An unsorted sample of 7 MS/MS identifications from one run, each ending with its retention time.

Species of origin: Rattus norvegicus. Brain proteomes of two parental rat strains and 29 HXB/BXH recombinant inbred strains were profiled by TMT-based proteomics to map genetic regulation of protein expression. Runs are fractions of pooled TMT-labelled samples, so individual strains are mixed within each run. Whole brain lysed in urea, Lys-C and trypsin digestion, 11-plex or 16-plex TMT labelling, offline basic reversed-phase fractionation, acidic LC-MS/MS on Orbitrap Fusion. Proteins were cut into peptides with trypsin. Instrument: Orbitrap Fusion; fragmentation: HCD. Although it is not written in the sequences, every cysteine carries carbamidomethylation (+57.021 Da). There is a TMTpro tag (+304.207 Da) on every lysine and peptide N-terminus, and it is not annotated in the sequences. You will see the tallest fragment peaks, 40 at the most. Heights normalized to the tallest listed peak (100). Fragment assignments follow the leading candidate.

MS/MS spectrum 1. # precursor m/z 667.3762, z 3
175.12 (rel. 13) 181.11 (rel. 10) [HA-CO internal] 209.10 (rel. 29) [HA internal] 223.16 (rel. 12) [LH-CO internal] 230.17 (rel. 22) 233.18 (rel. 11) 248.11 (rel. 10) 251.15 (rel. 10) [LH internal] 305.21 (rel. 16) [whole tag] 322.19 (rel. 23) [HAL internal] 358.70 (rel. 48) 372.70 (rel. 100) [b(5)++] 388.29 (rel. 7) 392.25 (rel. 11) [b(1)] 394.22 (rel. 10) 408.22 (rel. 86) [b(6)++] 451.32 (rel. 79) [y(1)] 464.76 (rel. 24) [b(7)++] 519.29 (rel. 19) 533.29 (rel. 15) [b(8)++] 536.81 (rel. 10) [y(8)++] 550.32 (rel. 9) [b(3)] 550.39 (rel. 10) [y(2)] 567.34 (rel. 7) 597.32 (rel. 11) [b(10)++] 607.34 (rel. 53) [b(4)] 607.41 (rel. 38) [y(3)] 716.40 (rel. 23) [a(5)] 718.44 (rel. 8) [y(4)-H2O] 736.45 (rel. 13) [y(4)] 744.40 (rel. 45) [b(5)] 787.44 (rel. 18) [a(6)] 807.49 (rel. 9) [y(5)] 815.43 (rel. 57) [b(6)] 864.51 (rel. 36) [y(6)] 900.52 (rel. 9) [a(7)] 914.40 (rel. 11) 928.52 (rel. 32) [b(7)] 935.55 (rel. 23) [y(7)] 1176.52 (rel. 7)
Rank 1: STGGHALHAGAEGVK
Estimated confidence: 0.99
tR = 12.2 min

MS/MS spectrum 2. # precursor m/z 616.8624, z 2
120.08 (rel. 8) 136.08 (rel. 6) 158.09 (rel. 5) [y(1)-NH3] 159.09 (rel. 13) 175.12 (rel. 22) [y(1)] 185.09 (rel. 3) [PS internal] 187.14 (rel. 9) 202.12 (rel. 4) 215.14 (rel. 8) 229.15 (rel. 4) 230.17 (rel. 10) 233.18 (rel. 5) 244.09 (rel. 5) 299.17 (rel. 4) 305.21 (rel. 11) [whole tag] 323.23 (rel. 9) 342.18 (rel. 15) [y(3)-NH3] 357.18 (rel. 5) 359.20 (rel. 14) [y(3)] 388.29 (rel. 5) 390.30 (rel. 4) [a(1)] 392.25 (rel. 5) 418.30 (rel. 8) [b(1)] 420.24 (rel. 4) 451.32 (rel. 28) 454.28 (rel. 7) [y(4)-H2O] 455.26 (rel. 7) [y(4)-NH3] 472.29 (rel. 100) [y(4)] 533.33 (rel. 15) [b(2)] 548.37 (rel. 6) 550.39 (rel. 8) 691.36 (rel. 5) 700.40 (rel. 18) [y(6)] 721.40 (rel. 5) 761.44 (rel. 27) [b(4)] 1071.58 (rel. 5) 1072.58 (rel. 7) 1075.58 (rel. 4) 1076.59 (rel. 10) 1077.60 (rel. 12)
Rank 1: LDLDLPSR
Estimated confidence: 0.99
tR = 55.7 min

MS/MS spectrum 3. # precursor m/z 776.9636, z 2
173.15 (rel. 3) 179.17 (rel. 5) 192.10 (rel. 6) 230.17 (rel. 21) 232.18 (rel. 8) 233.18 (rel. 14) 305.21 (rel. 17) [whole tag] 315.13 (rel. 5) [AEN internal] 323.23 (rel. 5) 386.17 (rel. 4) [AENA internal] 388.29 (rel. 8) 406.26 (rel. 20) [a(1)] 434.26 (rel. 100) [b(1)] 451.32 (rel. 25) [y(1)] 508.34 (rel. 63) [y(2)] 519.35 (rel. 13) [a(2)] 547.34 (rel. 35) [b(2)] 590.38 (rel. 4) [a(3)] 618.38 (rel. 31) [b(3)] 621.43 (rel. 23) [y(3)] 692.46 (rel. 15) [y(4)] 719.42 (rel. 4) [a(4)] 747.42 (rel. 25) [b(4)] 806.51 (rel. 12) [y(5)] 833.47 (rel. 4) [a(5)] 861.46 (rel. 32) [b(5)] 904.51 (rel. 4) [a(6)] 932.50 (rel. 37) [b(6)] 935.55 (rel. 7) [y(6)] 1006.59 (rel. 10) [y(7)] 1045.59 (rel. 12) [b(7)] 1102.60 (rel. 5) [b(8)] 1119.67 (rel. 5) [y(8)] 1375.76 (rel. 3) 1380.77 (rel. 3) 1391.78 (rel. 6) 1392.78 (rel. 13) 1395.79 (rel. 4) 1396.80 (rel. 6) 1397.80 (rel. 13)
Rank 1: EIAENALGK
Estimated confidence: 0.99
tR = 42.7 min

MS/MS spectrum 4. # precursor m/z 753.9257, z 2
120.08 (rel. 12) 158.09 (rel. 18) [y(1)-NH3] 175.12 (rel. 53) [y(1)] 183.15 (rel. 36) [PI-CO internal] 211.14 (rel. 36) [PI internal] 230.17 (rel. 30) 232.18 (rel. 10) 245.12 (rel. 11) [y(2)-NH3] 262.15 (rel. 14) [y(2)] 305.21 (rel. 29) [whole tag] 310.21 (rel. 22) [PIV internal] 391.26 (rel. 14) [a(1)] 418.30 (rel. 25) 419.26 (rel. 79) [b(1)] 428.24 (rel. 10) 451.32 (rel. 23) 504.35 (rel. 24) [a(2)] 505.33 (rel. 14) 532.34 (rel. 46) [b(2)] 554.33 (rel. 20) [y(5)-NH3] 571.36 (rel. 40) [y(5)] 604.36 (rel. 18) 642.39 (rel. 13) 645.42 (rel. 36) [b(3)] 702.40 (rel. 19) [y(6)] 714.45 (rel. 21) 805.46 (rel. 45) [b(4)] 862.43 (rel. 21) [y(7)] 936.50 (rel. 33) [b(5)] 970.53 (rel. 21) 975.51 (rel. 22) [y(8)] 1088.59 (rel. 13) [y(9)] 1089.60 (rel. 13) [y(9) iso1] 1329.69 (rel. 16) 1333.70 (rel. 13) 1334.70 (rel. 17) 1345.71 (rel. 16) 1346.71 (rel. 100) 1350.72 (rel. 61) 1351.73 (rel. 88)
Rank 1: NILCMPIVSR
Estimated confidence: 0.99
tR = 68.0 min

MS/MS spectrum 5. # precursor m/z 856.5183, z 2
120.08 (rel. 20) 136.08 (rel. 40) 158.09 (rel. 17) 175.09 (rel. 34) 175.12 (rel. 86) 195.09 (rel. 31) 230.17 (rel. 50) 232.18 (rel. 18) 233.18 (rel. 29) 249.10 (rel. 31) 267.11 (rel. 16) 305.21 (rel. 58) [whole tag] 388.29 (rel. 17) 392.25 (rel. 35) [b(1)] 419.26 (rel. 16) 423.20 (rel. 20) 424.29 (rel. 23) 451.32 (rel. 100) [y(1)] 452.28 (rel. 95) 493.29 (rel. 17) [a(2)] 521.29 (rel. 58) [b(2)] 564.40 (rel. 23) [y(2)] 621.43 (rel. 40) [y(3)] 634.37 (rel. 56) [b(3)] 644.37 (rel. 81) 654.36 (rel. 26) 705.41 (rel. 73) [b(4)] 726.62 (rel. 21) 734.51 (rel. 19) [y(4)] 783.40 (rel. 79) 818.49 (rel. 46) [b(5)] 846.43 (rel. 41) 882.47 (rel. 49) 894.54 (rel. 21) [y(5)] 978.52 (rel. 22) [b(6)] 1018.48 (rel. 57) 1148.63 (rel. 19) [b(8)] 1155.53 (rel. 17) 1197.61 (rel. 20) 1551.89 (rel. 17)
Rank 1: SELALCLGLK
Estimated confidence: 0.99
tR = 74.1 min

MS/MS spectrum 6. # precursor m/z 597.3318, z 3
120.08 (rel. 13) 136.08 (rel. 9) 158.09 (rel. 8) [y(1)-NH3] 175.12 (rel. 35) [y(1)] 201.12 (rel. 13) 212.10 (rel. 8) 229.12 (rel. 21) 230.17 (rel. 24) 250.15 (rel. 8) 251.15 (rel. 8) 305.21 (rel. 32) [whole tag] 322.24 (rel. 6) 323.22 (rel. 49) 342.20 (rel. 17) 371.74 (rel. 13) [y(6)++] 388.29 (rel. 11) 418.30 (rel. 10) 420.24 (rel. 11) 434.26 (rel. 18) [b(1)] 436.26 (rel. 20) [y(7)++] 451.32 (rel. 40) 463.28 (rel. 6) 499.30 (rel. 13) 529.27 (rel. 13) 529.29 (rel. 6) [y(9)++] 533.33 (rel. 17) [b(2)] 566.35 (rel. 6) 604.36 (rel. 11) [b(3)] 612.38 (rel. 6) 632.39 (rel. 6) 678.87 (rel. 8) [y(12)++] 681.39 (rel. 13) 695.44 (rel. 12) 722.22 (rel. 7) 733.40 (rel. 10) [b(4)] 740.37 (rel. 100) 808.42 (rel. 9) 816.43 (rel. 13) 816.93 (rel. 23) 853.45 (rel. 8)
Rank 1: EVAEADEVRQALR
Estimated confidence: 0.99
tR = 36.8 min

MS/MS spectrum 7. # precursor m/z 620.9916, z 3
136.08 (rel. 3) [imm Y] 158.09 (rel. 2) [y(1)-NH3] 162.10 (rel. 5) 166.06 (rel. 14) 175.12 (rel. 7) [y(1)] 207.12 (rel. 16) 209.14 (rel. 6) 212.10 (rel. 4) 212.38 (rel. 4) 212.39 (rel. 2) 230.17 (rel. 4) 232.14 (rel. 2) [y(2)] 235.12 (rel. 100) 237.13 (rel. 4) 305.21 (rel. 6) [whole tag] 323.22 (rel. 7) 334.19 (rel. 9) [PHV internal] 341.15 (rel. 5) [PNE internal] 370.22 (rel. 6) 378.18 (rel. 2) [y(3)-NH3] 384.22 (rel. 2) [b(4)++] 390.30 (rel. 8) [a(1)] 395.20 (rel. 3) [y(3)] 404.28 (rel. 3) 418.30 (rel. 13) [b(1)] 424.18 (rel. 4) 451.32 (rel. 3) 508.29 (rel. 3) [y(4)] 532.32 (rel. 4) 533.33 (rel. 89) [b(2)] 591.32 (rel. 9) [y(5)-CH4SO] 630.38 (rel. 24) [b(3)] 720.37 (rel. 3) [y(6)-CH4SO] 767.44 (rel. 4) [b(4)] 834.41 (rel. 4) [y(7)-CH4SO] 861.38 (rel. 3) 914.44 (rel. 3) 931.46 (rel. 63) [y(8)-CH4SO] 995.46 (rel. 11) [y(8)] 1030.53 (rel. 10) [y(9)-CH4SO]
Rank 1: IDPHVPNEM(+15.99)LYGR
Estimated confidence: 0.99
tR = 39.9 min